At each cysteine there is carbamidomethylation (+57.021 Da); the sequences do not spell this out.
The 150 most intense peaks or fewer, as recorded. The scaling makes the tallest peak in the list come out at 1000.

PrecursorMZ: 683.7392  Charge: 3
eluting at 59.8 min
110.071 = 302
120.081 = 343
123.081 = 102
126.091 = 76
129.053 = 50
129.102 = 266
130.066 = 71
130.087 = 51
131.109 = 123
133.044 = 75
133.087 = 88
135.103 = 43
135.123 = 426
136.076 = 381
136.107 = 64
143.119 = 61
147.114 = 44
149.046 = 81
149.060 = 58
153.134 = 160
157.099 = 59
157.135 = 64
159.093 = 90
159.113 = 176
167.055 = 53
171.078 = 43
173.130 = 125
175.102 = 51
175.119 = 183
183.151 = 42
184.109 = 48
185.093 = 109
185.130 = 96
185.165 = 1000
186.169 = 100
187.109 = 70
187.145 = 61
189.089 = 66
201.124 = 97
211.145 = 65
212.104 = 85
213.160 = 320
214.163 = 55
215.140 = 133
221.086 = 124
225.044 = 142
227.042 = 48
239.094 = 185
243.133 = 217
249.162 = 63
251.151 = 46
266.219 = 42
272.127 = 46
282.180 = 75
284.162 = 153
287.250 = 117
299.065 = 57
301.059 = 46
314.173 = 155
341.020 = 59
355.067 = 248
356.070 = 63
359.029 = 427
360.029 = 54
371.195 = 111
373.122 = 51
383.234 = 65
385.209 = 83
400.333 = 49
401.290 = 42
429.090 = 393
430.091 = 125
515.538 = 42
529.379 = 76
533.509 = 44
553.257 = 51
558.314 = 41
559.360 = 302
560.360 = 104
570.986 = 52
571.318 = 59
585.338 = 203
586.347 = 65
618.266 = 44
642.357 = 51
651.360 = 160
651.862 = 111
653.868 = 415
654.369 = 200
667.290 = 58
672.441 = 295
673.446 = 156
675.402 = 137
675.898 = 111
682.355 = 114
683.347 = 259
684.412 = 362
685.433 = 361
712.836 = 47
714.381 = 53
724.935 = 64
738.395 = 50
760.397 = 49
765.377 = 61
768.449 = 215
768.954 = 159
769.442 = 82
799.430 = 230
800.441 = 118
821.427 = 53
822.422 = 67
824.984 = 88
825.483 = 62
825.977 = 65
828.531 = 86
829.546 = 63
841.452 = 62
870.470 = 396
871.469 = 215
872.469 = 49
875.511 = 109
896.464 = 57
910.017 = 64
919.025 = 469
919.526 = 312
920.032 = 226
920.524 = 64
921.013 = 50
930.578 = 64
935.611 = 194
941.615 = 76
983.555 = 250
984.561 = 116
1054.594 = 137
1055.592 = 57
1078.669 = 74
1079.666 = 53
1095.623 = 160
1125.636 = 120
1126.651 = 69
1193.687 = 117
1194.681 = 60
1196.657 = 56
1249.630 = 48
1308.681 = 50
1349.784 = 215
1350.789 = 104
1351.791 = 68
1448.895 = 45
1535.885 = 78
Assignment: VISTLSVGVDHLALDEIK[+6.0201]K[+6.0201]
Posterior probability: 0.99
Molecular formula: C79[13C]12H157N23O29
Calculated mass: 2048.1920 Da
Precursor error: +1.8 ppm
Cleavages seen: 14 of 18
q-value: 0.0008
Protein: Glyoxylate reductase/hydroxypyruvate reductase (Grhpr, Q91Z53)
Measured neutral mass: 2048.196 Da
Stretches of unproven order: V1-I2, G8-V9, A13-D15
Matched peaks:
| m/z | ion |
|---|---|
| 153.134 | y1 |
| 287.250 | y2 |
| 400.333 | y3 |
| 529.379 | y4 |
| 828.531 | y7 |
| 941.615 | y8 |
| 1078.669 | y9 |
| 1193.687 | y10 |
| 1349.784 | y12 |
| 675.402 | y12(2+) |
| 724.935 | y13(2+) |
| 1535.885 | y14 |
| 768.449 | y14(2+) |
| 824.984 | y15(2+) |
| 875.511 | y16(2+) |
| 919.025 | y17(2+) |
| 213.160 | b2 |
| 135.123 | y1-H2O |
| 136.107 | y1-NH3 |
| 910.017 | y17-H2O(2+) |
| 282.180 | b3-H2O |
| 383.234 | b4-H2O |
| 185.165 | a2 |
| 272.127 | int GVD |
| 371.195 | int VGVD |
| 110.071 | imm(H) |
| 186.169 | a2 iso1 |
| 214.163 | b2 iso1 |
| 675.898 | y12(2+) iso1 |
| 768.954 | y14(2+) iso1 |
| 825.483 | y15(2+) iso1 |
| 919.526 | y17(2+) iso1 |
| 920.032 | y17(2+) iso2 |
| 1079.666 | y9 iso1 |
| 1194.681 | y10 iso1 |
| 1350.789 | y12 iso1 |
| 1351.791 | y12 iso2 |

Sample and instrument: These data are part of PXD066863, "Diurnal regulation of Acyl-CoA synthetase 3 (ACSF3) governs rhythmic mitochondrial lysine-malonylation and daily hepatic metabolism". Biological source: Mus musculus. Sample details: material: liver; genotype: Acsf3 knockdown (sh-Acsf3); time: 21 hour; extract: anti-malonyl-lysine antibody enrichment; spike-in: heavy SILAC liver reference mix. The protein sample was treated with trypsin for digestion. The peptide ions were fragmented by HCD; the mass spectrometer was Orbitrap Exploris 480.